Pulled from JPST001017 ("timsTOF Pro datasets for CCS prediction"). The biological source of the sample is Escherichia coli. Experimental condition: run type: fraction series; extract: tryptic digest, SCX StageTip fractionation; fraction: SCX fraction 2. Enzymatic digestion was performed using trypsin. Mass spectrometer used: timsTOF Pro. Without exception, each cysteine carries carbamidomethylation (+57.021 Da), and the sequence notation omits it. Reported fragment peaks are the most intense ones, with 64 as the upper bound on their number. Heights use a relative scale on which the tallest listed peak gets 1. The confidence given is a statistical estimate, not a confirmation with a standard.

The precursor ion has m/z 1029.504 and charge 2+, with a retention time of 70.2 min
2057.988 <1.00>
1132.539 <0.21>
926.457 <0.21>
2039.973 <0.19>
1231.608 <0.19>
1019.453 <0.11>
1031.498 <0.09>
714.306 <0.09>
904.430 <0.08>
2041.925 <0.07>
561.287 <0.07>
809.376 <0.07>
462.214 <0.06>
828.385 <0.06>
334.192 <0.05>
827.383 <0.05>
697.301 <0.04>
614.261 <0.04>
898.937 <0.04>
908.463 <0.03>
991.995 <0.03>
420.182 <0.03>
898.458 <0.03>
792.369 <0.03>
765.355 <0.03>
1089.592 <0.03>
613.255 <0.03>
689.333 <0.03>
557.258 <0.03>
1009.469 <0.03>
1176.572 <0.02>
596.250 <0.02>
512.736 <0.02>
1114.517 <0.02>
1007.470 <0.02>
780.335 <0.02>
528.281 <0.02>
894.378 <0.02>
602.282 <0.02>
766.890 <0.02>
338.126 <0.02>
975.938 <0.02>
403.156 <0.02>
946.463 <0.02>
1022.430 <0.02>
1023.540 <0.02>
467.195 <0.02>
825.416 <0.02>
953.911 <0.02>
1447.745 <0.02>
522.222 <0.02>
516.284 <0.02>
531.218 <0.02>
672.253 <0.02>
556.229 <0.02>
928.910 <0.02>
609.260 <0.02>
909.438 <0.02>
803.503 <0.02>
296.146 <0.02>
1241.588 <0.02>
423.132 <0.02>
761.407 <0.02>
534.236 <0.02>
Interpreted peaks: 462.214 -> y_4 | 561.287 -> y_5 | 613.255 -> b_6 | 689.333 -> y_6 | 714.306 -> b_7 | 809.376 -> b_8-H2O | 825.416 -> y_15^2 | 827.383 -> b_8 | 898.458 -> a_9 | 904.430 -> y_8 | 908.463 -> b_9-H2O | 926.457 -> b_9 | 1019.453 -> y_9 | 1114.517 -> y_10-H2O | 1132.539 -> y_10 | 1231.608 -> y_11 | 1241.588 -> b_12 | 2057.988 -> precursor
Match: ASYSGFTLVLDSQQVEEGK (0.99)
Elemental formula: C90H140N22O33
Matched intensity: 62%
Bond coverage: 11 of 18
Organism: Escherichia coli
Observed mass: 2056.993 Da